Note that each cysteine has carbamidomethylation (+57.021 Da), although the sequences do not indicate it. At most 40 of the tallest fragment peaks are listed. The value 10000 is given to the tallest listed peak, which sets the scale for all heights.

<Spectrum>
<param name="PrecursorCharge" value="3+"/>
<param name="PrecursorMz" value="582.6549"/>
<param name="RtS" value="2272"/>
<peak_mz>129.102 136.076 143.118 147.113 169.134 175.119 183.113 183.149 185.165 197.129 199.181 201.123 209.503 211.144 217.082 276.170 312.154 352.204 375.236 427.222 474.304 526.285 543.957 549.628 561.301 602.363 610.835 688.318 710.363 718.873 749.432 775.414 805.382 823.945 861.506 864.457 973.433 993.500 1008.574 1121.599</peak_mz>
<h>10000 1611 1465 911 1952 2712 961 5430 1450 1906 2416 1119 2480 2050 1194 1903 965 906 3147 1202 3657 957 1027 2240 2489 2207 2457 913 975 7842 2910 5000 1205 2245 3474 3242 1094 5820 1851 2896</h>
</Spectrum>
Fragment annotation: y1 +R = 175.119, y3 +SL = 375.236, y4 +V = 474.304, y5 +Q = 602.363, y6 +F = 749.432, y7 +D = 864.457, y8 +E = 993.500, y9 +K = 1121.599, y9^2 = 561.301, y10^2 +V = 610.835, y12^2 +SE = 718.873, y13^2 +L = 775.414, y14^2 +P = 823.945, y14^3 = 549.628, b2 +VP = 197.129, b5 +LSE = 526.285, y12-17^2 = 710.363, a2 = 169.134, internal LS-18 = 183.113, internal PL-28 = 183.149, internal LS = 201.123, internal PL = 211.144, internal SE = 217.082, internal PLSE = 427.222
Call: VPLSEVKEDFQVSLR
Certainty: very high, 99%
Mods: none
Error: +4.0 ppm
Explained intensity: 66%
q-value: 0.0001
Source protein: aconitate hydratase (TGGT1_226730, S7UWQ3)
Residues: 538-552
Protein's organism: Toxoplasma gondii
Order taken from the database: S4-E5, S13-L14

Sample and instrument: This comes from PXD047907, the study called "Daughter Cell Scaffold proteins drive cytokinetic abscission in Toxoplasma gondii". Sample from Toxoplasma gondii GT1. Recorded for this sample: material: tachyzoites. Proteins were subjected to digestion with trypsin. Instrument = Q Exactive.